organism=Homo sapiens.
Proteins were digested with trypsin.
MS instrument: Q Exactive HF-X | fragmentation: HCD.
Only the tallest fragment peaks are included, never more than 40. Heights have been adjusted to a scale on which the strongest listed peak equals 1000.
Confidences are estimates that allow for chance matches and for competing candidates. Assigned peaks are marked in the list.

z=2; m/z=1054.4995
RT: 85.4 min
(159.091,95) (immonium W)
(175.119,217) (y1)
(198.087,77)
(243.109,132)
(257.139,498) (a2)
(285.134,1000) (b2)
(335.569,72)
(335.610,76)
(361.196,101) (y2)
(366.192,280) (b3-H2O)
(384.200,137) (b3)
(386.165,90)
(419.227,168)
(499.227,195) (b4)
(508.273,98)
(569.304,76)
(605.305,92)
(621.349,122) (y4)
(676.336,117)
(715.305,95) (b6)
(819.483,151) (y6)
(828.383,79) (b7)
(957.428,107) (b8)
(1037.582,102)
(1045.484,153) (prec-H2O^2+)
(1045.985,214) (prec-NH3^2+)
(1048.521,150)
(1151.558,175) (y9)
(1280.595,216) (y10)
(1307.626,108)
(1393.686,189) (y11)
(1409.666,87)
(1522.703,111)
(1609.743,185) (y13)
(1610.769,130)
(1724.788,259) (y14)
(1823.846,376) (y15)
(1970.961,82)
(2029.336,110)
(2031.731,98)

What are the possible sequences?
1. HFVDSELECNDVVLFWR	99%